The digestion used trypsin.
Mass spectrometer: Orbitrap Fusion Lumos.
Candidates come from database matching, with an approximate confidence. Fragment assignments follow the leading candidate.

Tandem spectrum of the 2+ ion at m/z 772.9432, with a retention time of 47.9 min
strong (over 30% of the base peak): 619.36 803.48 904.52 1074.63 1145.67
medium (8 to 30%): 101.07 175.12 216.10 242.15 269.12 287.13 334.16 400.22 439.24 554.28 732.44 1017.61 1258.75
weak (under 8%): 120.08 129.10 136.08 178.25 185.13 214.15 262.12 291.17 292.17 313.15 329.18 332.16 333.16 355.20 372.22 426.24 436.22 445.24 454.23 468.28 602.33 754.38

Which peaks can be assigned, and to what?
{"y1": 175.12, "y5": 619.36, "y6": 732.44, "y7": 803.48, "y8": 904.52, "y9": 1017.61, "y10": 1074.63, "y11": 1145.67, "y12": 1258.75, "b3": 287.13, "b4": 400.22, "y5-NH3": 602.33, "b3-H2O": 269.12, "b5-NH3": 454.23, "a4": 372.22, "int LA": 185.13, "int QL-CO": 214.15, "int SQ": 216.10, "int QL": 242.15, "int SQL": 329.18, "int PAY": 332.16, "int IPAY": 445.24, "Imm-Q": 101.07, "Imm-Y": 136.08}

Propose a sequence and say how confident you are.
ASQLAGLTAIPAYIR
Match probability: 99%

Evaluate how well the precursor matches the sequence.
The m/z calculates to 772.9434, so the error is -0.2 ppm.

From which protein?
Chromosome (Plasmid) partitioning protein ParB (PI172_0561, A0AAD1BGP1), residues 105 to 119 (not unique: other genes encoding it, 5).

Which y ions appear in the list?
y1, y5, y6, y7, y8, y9, y10, y11 and y12.

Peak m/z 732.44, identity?
At m/z 732.44: y6, corresponding to the last 6 residues (IPAYIR), charge 1+.